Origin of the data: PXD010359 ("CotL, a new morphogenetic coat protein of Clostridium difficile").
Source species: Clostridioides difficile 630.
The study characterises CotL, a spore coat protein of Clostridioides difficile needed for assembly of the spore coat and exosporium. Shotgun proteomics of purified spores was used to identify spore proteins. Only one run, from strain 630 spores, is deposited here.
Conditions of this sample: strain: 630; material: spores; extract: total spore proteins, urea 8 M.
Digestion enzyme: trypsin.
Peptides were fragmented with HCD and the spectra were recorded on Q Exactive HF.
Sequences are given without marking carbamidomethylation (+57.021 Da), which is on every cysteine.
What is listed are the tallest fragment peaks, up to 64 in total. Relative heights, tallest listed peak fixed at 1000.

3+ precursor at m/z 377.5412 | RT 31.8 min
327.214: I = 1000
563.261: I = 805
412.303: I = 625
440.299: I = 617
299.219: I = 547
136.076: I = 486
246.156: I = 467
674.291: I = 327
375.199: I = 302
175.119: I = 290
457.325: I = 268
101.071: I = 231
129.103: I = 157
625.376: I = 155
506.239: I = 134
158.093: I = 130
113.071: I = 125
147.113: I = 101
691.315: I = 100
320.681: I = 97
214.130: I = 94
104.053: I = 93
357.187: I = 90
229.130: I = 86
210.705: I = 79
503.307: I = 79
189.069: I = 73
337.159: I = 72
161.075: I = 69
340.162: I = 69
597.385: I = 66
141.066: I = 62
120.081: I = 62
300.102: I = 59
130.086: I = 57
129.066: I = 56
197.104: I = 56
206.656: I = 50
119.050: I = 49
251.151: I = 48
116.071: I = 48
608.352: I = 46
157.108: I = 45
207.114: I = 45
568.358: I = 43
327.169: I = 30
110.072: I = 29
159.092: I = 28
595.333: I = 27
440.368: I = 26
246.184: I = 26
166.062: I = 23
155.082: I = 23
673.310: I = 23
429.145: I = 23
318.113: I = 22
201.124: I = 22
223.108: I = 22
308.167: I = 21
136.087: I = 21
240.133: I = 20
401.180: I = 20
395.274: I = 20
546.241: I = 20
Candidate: RGLIQGMEAR
Assignment confidence: 99%
Modified residues: none
Chemical formula: C46H83N17O14S
Explained intensity: 74%
Cleavages seen: 8 of 9
Protein match: Elongation factor G (fusA, Q18CF4)
Observed mass: 1129.602 Da
Order taken from the database: R1-G2
Peak labels: 101.071 [immonium Q], 104.053 [immonium M], 157.108 [y1-H2O], 158.093 [y1-NH3], 161.075 [internal GM-CO], 175.119 [y1], 189.069 [internal GM], 197.104 [b2-NH3], 214.130 [b2], 229.130 [y2-NH3], 246.156 [y2], 299.219 [a3], 300.102 [internal GME-H2O], 318.113 [internal GME], 327.214 [b3], 337.159 [y6-H2O++], 357.187 [y3-H2O], 375.199 [y3], 412.303 [a4], 440.299 [b4], 506.239 [y4], 563.261 [y5], 568.358 [b5], 597.385 [a6], 608.352 [b6-NH3], 625.376 [b6], 673.310 [y6-H2O], 674.291 [y6-NH3], 691.315 [y6]